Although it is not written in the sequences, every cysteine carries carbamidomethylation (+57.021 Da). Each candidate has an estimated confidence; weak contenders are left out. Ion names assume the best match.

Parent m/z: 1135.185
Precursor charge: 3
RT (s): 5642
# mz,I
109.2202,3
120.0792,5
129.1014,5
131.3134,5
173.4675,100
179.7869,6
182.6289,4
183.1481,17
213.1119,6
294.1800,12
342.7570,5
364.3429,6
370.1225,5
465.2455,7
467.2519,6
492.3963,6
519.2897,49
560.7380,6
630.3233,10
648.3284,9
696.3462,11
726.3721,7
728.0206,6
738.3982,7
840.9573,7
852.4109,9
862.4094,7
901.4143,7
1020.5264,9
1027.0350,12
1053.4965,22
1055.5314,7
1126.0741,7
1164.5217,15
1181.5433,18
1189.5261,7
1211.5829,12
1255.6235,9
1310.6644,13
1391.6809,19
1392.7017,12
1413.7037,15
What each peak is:
m/z 120.0792: F immonium
m/z 129.1014: y1-H2O
m/z 294.1800: y2
m/z 519.2897: y5
m/z 630.3233: y6-H2O
m/z 648.3284: y6
m/z 696.3462: y13++
m/z 852.4109: y8
m/z 862.4094: b9
m/z 1053.4965: y10
m/z 1164.5217: y11-NH3
m/z 1181.5433: y11
m/z 1391.6809: y13
Assignment: VAEGTFSGLGSMNCIEMGGNPIQNSGFEPGAFK (toss-up, 60%)

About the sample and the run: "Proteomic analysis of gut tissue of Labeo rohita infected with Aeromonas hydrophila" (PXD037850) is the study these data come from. Organism(s): Labeo rohita. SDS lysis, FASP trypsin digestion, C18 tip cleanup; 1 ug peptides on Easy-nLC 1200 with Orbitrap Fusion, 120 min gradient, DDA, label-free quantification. Sample details: material: intestine tissue; treatment: vehicle (PBS injection); time: 48 hours post infection. The protein sample was treated with trypsin for digestion. MS2 spectra: HCD, acquired on Orbitrap Fusion.